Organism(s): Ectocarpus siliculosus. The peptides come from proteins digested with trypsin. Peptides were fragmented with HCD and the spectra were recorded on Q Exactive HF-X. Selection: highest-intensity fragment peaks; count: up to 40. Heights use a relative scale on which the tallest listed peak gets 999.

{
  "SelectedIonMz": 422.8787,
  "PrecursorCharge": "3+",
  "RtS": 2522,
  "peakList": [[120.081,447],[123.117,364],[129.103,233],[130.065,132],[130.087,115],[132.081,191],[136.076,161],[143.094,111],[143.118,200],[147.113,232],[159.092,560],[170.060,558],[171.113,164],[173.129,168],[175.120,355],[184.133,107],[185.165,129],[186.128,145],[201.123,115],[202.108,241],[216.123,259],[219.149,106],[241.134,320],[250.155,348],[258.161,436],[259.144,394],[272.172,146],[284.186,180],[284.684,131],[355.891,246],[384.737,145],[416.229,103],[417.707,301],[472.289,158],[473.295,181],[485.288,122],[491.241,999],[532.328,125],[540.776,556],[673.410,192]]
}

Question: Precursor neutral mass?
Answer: The expression (m/z − 1.00728) × 3 evaluates to 1265.614 Da.

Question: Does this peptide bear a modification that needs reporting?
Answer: No, nothing to report.

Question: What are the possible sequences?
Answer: {"WVFTTDEGRR": "99%"}

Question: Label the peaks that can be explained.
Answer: 175.120 is y1, 259.144 is y4++, 417.707 is y7++, 491.241 is y8++, 540.776 is y9++, 258.161 is a2, 120.081 is imm(F), 159.092 is imm(W)

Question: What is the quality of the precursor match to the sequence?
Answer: Since the calculated m/z is 422.8790, the error works out to -0.8 ppm.